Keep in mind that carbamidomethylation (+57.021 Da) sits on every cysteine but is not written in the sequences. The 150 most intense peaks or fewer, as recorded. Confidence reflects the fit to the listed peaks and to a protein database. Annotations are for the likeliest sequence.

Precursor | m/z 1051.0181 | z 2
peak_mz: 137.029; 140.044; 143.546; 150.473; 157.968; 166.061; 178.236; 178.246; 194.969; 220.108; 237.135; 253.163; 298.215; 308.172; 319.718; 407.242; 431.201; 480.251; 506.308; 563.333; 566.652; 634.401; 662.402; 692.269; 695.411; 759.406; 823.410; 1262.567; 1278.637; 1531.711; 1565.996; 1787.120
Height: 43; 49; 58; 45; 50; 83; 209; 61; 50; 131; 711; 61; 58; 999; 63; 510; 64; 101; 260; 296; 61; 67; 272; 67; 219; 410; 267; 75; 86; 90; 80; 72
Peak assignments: 480.251 = y4 | 823.410 = y7 | 237.135 = b2 | 308.172 = b3 | 407.242 = b4 | 506.308 = b5 | 563.333 = b6 | 662.402 = b7 | 1278.637 = b13 | 759.406 = y7-CH4SO | 1262.567 = y12-CH4SO | 431.201 = PM[Oxidation]VS internal
Hits:
* VHAVVGVLGDDTDPM[Oxidation]VSVM[Oxidation]K [90%]
Mods: oxidation on M15 and oxidation on M19
Monoisotopic mass: 2100.0231 Da
Precursor error: -0.7 ppm
Explained intensity: 72%
Observed mass: 2100.022 Da
Order taken from the database: V1-H2, L8-D13, P14-V16, S17-K20

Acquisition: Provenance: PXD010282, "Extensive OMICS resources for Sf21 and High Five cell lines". Organisms in this study: Spodoptera frugiperda and Trichoplusia ni. Sample conditions: strain: High Five; material: cells; extract: tryptic peptides, high pH reversed-phase prefractionated; method: MaxQuant Andromeda peak list, HCD FTMS. The protease here was trypsin. These are deconvoluted peaks, so an ion of higher charge, the precursor included, can appear at its 1+ m/z.